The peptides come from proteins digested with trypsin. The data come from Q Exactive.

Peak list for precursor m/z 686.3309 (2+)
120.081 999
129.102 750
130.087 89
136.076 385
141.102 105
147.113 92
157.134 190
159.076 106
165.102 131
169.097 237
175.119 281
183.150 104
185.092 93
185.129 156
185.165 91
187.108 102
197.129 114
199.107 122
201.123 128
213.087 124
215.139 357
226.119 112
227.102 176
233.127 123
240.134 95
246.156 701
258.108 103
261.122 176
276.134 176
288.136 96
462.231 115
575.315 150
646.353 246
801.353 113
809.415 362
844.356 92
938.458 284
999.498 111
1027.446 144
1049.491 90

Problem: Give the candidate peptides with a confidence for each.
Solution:
  GTFQEYALTDAR - firm

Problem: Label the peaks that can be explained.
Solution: 120.081 (imm. F); 136.076 (imm. Y); 157.134 (int(AL-CO)); 159.076 (b2); 175.119 (y1); 185.129 (int(AL)); 197.129 (int(LT-H2O)); 215.139 (int(LT)); 246.156 (y2); 258.108 (int(QE)); 276.134 (int(FQ)); 288.136 (b3-H2O); 462.231 (y4); 575.315 (y5); 646.353 (y6); 809.415 (y7); 938.458 (y8); 1049.491 (y9-NH3)

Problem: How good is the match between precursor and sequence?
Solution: Compared with the calculated m/z (686.3306), the error amounts to +0.4 ppm.

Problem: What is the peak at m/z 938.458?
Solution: At m/z 938.458 the ion is y8, which denotes the last 8 residues (EYALTDAR), charge 1+.

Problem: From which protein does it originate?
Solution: alcohol dehydrogenase (CC77DRAFT_1056166, A0A177E2Y0, Alternaria alternata), residues 130 to 141 (shared; other genes: 1).

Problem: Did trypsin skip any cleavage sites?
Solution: None were missed.